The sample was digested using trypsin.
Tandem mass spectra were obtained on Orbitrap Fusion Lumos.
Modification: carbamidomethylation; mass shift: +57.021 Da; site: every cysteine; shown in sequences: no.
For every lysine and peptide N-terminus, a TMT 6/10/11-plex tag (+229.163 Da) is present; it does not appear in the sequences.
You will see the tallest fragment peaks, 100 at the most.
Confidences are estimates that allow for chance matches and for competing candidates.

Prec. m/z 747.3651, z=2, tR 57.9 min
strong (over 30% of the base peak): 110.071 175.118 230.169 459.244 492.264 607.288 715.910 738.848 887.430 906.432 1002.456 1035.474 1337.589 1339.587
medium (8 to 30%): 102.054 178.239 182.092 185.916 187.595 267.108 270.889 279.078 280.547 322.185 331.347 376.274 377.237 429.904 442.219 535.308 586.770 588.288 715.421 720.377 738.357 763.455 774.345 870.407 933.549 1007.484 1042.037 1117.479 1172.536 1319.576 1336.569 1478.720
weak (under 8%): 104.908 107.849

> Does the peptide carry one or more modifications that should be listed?
Yes, as follows: deamidation on N2.

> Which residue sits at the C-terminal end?
Arginine [R].

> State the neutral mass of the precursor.
It is 1492.716 Da, since (m/z − 1.00728) × 2 gives that value.

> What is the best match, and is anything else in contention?
FN[Deamidated]DLGEEHFR
How sure: 99%

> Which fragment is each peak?
175.118 (y(1)), 322.185 (y(2)), 459.244 (y(3)), 588.288 (y(4)), 774.345 (y(6)), 887.430 (y(7)), 1002.456 (y(8)), 1117.479 (y(9)), 377.237 (b(1)), 492.264 (b(2)), 607.288 (b(3)), 720.377 (b(4)), 906.432 (b(6)), 1035.474 (b(7)), 1172.536 (b(8)), 586.770 (b(8)^2), 442.219 (y(3)-NH3), 870.407 (y(7)-NH3), 1007.484 (a(7)), 738.357 (precursor-H2O^2), 738.848 (precursor-NH3^2), 267.108 (internal EH), 102.054 (E immonium), 110.071 (H immonium), 230.169 (whole tag)

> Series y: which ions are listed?
y1, y2, y3, y4, y6, y7, y8 and y9.